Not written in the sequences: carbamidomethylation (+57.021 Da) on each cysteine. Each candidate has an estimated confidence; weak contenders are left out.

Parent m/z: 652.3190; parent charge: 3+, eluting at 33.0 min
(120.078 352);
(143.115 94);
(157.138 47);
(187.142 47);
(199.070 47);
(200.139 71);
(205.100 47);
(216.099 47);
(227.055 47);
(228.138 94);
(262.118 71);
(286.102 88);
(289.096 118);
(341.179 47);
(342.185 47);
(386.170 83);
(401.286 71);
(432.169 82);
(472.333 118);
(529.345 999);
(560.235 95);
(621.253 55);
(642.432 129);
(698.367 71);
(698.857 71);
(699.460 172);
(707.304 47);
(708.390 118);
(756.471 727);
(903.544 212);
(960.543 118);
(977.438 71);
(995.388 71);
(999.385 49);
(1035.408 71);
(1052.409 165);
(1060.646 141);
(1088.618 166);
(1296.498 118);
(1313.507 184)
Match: SSEGAQFCQGFGGIGALLR (confidence 99%)
Molecular formula: C84H131N25O27S | Calculated monoisotopic mass: 1953.9367 Da | Precursor mass error: -0.8 ppm | Backbone bonds with an ion: 12 of 18 | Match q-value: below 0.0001 | Order taken from the database: S1-A5, L17-R19
Peak assignments: y3+ = 401.286, y4+ = 472.333, y5+ = 529.345, y6+ = 642.432, y7+ = 699.460, y8+ = 756.471, y9+ = 903.544, y10+ = 960.543, y11+ = 1088.618, y13++ = 698.367, b5+ = 432.169, b6+ = 560.235, b7+ = 707.304, b9+ = 995.388, b10+ = 1052.409, b13+ = 1313.507, b3-H2O+ = 286.102, b13-NH3+ = 1296.498, internal GFG = 262.118, internal CQ = 289.096, immonium F = 120.078

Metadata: Conditions of this sample: organism: Schwanniomyces etchellsii; strain: CECT 11406; material: yeast cells. Peptides were generated by digestion with trypsin. What were the spectra measured on? TripleTOF 6600+.